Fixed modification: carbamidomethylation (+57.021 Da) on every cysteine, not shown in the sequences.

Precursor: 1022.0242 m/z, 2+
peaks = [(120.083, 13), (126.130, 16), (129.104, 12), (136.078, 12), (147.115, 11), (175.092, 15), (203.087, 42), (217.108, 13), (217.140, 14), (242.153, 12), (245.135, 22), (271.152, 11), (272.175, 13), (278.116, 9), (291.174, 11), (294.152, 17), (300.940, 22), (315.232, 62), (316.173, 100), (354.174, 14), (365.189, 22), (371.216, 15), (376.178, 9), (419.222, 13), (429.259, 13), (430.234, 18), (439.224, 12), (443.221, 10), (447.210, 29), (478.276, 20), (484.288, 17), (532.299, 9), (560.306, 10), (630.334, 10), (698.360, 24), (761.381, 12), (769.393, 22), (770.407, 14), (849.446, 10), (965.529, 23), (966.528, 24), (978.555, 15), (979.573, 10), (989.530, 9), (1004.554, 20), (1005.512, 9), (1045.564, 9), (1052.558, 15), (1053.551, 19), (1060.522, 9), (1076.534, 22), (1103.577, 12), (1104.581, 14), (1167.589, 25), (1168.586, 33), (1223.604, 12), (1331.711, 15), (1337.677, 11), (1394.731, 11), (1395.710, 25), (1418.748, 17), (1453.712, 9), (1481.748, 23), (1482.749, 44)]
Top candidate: GMLM[Oxidation]LSGGIDSPVAGYLAM[Oxidation]K, 0.65; GM[Oxidation]LMLSGGIDSPVAGYLAM[Oxidation]K, 0.25
Same sequence; the site is what is uncertain.
Source protein: Probable tRNA sulfurtransferase (thiI, A0AAW8R8J1)
Residues: 180-199
Measured neutral mass: 2042.034 Da
Fragment annotation (first sequence):
129.10: y1-H2O
136.08: Y immonium
147.12: y1
294.15: y2
365.19: y3
478.28: y4
698.36: y6
769.39: y7
965.53: y9
966.53: y9 M+1
1052.56: y10
1167.59: y11
1168.59: y11 M+1
1337.68: y13
1394.73: y14
1481.75: y15

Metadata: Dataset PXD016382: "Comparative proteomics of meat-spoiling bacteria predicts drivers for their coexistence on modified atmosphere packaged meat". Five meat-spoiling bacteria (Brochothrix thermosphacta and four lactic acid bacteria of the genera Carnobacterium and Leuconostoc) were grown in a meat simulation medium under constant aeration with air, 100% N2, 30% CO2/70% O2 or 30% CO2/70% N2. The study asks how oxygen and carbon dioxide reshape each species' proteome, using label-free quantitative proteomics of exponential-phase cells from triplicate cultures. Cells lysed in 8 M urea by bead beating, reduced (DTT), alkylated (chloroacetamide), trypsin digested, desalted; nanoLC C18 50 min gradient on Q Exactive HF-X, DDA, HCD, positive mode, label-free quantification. Experimental condition: material: bacterial cells; medium: meat simulation medium; time: exponential growth phase. The digestion used trypsin. Tandem mass spectra were obtained on Q Exactive HF-X by means of HCD fragmentation.